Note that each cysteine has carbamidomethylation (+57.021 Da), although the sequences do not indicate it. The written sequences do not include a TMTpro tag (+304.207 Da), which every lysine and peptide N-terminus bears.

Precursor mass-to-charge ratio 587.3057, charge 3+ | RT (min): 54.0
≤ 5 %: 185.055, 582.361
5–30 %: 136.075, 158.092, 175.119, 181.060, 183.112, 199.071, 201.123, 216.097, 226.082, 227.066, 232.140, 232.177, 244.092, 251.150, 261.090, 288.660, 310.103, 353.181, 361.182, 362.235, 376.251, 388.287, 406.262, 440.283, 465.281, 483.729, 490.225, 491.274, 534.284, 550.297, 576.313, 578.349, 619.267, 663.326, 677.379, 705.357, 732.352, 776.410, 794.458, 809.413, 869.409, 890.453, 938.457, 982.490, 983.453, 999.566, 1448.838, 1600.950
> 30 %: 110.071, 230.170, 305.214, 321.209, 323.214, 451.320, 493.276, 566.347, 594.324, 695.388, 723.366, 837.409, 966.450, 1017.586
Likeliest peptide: GMTENEVEDK
Est. probability: 99%
Could also be: -
Mods: only the fixed ones
Error: -0.1 ppm
Bonds covered: 9 of 9
Protein: Cullin-2 (Cul2, Q9D4H8)
Residues: 405-414
Species: Mus musculus
Residues whose order the peaks leave open: none
Ion assignments: 451.32 [y(1)], 723.37 [b(4)], 695.39 [y(3)], 493.28 [b(2)], 837.41 [b(5)], 566.35 [y(2)], 594.32 [b(3)], 966.45 [b(6)], 305.21 [whole tag], 362.24 [b(1)], 226.08 [int(EN-H2O)], 576.31 [b(3)-H2O], 677.38 [y(3)-H2O], 244.09 [int(EN)], 938.46 [a(6)], 465.28 [a(2)], 794.46 [y(4)], 216.10 [int(EN-CO)], 705.36 [b(4)-H2O], 809.41 [a(5)]

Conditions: The sample under study is from Mus musculus. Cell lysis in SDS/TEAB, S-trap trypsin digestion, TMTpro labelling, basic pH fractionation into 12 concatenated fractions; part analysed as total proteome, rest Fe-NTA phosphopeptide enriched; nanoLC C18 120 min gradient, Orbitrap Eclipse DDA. The peptides result from digestion with trypsin.